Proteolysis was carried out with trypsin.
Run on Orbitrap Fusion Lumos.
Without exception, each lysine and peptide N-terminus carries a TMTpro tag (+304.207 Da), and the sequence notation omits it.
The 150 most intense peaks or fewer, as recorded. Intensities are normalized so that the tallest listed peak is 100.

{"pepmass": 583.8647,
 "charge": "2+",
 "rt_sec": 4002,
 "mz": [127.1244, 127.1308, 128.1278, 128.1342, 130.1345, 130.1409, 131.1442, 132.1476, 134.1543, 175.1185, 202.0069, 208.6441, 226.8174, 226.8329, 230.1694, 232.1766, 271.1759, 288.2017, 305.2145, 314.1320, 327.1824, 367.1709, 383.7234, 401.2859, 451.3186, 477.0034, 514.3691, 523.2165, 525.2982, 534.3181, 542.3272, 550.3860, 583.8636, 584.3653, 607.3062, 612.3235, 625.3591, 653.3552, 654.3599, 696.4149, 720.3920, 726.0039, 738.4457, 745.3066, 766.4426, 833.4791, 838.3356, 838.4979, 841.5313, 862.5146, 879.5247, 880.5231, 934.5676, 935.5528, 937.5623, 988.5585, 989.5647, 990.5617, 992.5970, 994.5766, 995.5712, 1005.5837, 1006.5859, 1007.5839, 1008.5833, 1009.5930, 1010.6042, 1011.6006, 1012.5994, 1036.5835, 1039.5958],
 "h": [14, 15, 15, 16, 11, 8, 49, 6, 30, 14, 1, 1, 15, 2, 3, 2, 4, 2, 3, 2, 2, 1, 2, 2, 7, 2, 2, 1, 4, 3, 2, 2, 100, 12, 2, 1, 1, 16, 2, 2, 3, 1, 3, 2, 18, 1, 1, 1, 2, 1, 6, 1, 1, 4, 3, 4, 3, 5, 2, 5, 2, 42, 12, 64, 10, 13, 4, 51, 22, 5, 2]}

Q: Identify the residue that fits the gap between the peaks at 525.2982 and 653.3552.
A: The gap comes to 128.0570. The residue that fits is glutamine (Q), residue mass 128.0586.

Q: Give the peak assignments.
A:
ion	m/z
y1 +R	175.1185
y2 +L	288.2017
y3 +I	401.2859
y4 +L	514.3691
b2 +GY	525.2982
b3 +Q	653.3552
b4 +L	766.4426
b5 +I	879.5247
y2-NH3	271.1759
a3	625.3591
a4	738.4457
parent^2	583.8636
whole tag	305.2145
reporter ion	127.1244
reporter ion	127.1308
reporter ion	128.1278
reporter ion	128.1342
reporter ion	130.1345
reporter ion	130.1409
reporter ion	131.1442
reporter ion	132.1476
reporter ion	134.1543
parent^2 iso1	584.3653
b3 iso1	654.3599
b5 iso1	880.5231

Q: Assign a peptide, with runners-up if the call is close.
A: GYQLILR
Estimated probability: 0.95

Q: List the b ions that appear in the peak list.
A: b2, b3, b4 and b5.

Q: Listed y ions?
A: y1, y2, y3 and y4.

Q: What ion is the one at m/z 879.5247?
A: The identity of the m/z 879.5247 peak is b5: the first 5 residues (GYQLI), charge 1+.